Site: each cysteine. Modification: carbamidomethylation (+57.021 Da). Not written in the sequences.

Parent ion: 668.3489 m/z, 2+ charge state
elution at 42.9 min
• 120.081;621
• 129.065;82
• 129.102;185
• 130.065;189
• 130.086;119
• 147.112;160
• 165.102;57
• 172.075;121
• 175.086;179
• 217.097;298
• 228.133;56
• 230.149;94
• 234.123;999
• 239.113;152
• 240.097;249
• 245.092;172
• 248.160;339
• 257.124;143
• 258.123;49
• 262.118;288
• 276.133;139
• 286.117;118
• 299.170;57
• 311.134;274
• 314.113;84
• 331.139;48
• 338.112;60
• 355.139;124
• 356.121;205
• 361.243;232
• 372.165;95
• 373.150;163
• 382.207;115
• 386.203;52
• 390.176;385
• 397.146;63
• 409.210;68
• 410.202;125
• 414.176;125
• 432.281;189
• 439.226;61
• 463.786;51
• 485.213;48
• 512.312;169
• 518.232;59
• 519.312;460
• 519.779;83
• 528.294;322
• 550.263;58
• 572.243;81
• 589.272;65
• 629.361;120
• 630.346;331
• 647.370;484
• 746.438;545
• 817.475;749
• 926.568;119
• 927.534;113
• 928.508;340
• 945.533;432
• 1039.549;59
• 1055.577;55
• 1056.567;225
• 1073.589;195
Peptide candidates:
* NFQQAVQSALTK via the M+1 peak (high, 90%)
Molecular formula: C58H95N17O19; Share of listed intensity explained: 72%; Bonds covered: 10 of 11; Protein's organism: Homo sapiens; Neutral mass: 1334.683 Da (M+1 peak)
Peak labels:
m/z 147.112: y1
m/z 248.160: y2
m/z 361.243: y3
m/z 432.281: y4
m/z 519.312: y5
m/z 647.370: y6
m/z 746.438: y7
m/z 817.475: y8
m/z 945.533: y9
m/z 1073.589: y10
m/z 262.118: b2
m/z 390.176: b3
m/z 518.232: b4
m/z 589.272: b5
m/z 129.102: y1-H2O
m/z 130.086: y1-NH3
m/z 230.149: y2-H2O
m/z 629.361: y6-H2O
m/z 630.346: y6-NH3
m/z 928.508: y9-NH3
m/z 1055.577: y10-H2O
m/z 1056.567: y10-NH3
m/z 528.294: y10-H2O^2
m/z 245.092: b2-NH3
m/z 372.165: b3-H2O
m/z 373.150: b3-NH3
m/z 572.243: b5-NH3
m/z 234.123: a2
m/z 228.133: int. VQ
m/z 257.124: int. QQ
m/z 276.133: int. FQ
m/z 299.170: int. QAV
m/z 386.203: int. AVQS
m/z 120.081: F immonium

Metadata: Origin (species): Homo sapiens. Proteolytic enzyme: trypsin. Peptide fragmentation: HCD.